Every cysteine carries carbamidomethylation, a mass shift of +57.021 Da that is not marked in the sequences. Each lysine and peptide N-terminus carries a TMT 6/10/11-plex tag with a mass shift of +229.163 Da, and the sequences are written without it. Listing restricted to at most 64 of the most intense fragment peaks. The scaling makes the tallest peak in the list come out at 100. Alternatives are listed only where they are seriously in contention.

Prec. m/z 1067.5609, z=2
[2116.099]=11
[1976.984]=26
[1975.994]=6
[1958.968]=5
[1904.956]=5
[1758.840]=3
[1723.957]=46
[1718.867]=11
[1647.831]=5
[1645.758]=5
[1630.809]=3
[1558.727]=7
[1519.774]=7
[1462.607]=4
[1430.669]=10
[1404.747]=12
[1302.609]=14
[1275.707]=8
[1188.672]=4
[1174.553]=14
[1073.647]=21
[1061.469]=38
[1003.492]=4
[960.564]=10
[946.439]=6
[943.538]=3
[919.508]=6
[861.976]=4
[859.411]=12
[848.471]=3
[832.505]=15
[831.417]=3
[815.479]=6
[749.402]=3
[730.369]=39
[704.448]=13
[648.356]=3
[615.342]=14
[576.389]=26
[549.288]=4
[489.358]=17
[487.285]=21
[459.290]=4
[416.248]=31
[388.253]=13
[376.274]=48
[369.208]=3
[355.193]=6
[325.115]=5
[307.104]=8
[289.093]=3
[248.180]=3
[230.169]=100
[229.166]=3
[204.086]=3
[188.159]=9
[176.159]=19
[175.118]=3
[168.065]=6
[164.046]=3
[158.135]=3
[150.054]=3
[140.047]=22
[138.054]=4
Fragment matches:
ion	m/z
y1	376.274
y2	489.358
y3	576.389
y4	704.448
y5	832.505
y6	960.564
y7	1073.647
y8	1188.672
y9	1275.707
y10	1404.747
y11	1519.774
y12	1647.831
y13	1718.867
b1	416.248
b2	487.285
b3	615.342
b4	730.369
b5	859.411
b6	946.439
b7	1061.469
b8	1174.553
b9	1302.609
b10	1430.669
b11	1558.727
b12	1645.758
b13	1758.840
y5-NH3	815.479
y6-NH3	943.538
y12-NH3	1630.809
a1	388.253
a2	459.290
a5	831.417
tag ion	230.169
Best hit: WAQDESDLQQQSLK
Confidence: very strong, 99%
Modifications: only the fixed ones; Chemical formula: C87[13C]8H150N22[15N]2O31; Share of listed intensity explained: 70%; Measured neutral mass: 2133.107 Da

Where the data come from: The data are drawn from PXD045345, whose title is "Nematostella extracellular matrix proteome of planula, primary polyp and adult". The sample was prepared from Nematostella vectensis. Experimental condition: material: decellularized mesoglea (extracellular matrix). The protease here was trypsin. Measurements were performed with Q Exactive as the instrument.